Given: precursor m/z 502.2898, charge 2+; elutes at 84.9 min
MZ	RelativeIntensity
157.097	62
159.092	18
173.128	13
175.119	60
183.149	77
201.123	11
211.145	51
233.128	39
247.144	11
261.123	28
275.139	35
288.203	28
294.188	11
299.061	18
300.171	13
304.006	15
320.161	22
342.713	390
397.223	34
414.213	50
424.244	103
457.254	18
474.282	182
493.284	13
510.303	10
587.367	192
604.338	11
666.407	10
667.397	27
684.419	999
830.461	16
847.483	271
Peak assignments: {"y1": 175.119, "y2": 288.203, "y3": 474.282, "y4": 587.367, "y4^2": 294.188, "y5": 684.419, "y5^2": 342.713, "y6": 847.483, "y6^2": 424.244, "b2": 157.097, "b3": 320.161, "y3-NH3": 457.254, "y5-NH3": 667.397, "y6-NH3": 830.461, "prec-H2O^2": 493.284, "int. PL-CO": 183.149, "int. PL": 211.145, "int. YP-CO": 233.128, "int. YP": 261.123, "int. LW": 300.171, "int. PLW": 397.223, "int. PLWL": 510.303, "immonium W": 159.092}
Sequence: GVYPLWLR [near certain, 99%]
Calculated monoisotopic mass: 1002.5651 Da
Cleavages seen: 6 of 7
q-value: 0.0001
Organism: Danio rerio

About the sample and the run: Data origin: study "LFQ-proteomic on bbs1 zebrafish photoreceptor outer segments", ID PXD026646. Taxonomy: Danio rerio. Sample details: material: photoreceptor outer segments (retina); genotype: bbs1 knockout; time: adult, 5 months; extract: sucrose gradient enriched outer segments. The peptides come from proteins digested with trypsin. Instrument: Q Exactive HF, HCD.